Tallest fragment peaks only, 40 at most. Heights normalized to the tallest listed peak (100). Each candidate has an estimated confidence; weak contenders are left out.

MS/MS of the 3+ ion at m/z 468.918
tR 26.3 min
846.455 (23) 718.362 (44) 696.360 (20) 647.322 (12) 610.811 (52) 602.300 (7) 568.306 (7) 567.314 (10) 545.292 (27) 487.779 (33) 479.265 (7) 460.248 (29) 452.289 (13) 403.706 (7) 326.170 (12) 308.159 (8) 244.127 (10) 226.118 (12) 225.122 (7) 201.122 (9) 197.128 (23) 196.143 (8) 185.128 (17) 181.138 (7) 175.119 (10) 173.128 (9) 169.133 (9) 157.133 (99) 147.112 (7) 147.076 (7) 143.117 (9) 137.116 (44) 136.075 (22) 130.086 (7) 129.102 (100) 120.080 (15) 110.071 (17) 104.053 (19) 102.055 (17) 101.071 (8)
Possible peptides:
1. AIMDKKANIRNM, probability 0.99
Calculated monoisotopic mass: 1403.7377 Da; Share of listed intensity explained: 44%; Bond coverage: 6 of 11; Source protein: Elongation factor 2 (EEF2, P13639); Residues: 11-22; Measured neutral mass: 1403.732 Da; Order not fixed by the main ion series: A1-I2, N8-M12
Marked peaks: [(104.053, "M immonium"), (157.133, "a2"), (185.128, "b2"), (244.127, "int DK"), (479.265, "y8-NH3++"), (487.779, "y8++"), (545.292, "y9++"), (602.300, "y10-NH3++"), (610.811, "y10++"), (647.322, "y5"), (718.362, "y6"), (846.455, "y7")]

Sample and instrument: The sample was obtained from Homo sapiens. Conditions of this sample: material: cell lysate; method: SILAC, Q Exactive; silac pair: MCF-10A vs MCF-7. Fragmentation was carried out by HCD.